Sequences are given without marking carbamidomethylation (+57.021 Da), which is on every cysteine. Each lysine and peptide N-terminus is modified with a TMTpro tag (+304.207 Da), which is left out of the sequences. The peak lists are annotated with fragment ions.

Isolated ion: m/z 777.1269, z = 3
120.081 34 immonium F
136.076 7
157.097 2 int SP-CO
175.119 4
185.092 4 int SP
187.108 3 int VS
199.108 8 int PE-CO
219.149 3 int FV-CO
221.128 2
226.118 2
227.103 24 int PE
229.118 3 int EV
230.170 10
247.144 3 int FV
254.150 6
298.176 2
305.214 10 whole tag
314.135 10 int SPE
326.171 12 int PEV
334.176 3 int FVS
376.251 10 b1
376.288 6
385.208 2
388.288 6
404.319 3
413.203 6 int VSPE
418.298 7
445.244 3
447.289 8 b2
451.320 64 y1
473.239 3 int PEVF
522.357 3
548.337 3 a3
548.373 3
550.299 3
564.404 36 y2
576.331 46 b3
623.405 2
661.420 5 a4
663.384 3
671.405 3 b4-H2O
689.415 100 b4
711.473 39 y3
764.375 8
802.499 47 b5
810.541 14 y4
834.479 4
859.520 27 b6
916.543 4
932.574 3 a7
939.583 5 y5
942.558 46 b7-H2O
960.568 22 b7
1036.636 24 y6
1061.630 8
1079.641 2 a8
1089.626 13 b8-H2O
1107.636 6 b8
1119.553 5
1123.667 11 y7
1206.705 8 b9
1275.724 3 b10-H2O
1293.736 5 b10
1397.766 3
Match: AAELIGTFVSPEVFLK
Estimated probability: 99%
Modifications: only the fixed ones
Molecular formula: C98[13C]14H179N19[15N]4O29
Mass error: -0.1 ppm
Matched intensity: 86%
Precursor neutral mass: 2328.359 Da
Order not shown by the fragments: none

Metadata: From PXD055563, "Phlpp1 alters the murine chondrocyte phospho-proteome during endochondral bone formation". The specimen is from Mus musculus. The sample: material: chondrocytes; extract: total protein (unenriched); fraction: 07. The digestion used trypsin. Tandem mass spectra were obtained on Orbitrap Fusion Lumos.